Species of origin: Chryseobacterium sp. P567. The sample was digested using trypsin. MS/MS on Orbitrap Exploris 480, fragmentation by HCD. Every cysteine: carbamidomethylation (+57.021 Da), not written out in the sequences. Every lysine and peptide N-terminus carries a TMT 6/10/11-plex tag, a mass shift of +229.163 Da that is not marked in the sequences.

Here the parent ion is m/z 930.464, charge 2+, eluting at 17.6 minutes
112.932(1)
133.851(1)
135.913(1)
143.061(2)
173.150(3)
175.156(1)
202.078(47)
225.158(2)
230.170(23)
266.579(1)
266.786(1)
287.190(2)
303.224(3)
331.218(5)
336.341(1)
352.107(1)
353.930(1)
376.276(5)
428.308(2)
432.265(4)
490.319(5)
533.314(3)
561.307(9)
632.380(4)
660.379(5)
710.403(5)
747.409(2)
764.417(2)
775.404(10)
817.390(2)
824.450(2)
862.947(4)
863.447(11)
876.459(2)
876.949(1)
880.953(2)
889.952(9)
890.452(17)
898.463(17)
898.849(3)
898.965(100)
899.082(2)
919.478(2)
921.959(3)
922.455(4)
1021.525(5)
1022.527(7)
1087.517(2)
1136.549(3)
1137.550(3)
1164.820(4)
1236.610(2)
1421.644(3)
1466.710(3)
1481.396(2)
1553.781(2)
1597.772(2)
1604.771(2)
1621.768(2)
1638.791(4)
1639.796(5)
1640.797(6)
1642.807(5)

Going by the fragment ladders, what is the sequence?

The precursor ion (m/z 930.464, charge 2+) has a neutral mass of 1858.913 Da.

Series: y; read from: C-terminus; start: water plus a proton (19.018):
y1 376.276: +357.258 = K(+229.16)
y2 490.319: +114.043 = N
y4 710.403: +220.084 = a gap consistent with G + Y
y5 824.450: +114.047 = N
Delta mass, final y ion to intact peptide (MH+): 1035.47 = a stretch that the mass alone does not identify

b ions, from the N-terminus, starting at a proton (1.007):
b1 331.218: +330.211 = T with the terminal +229.16
b2 432.265: +101.047 = T
b3 561.307: +129.042 = E
b4 660.379: +99.072 = V
b5 775.404: +115.025 = D

Across the two ladders, b 775.404 to the complement of y 824.450: 261.07 = a gap consistent with C(+57.02) + T, or M(+15.99) + N

The steps fix TTEVD(261.07 Da)N(220.084 Da)NK, where a mass stands for residues that they leave open.

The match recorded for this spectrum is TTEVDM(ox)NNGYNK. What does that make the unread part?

- M(ox)N: calculated 261.078, observed 261.07
- GY: calculated 220.085, observed 220.084
Total: 1858.914 Da calculated, 1858.913 Da from the precursor.

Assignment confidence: near certain
Fragment matches: 376.276: y1; 490.319: y2; 710.403: y4; 824.450: y5; 331.218: b1; 432.265: b2; 561.307: b3; 660.379: b4; 775.404: b5; 1021.525: y7-64; 1136.549: y8-64; 303.224: a1; 533.314: a3; 632.380: a4; 747.409: a5; 898.463: parent-64^2+; 921.959: parent-17^2+; 230.170: intact tag; 922.455: parent-17^2+ isotope; 1137.550: y8-64 isotope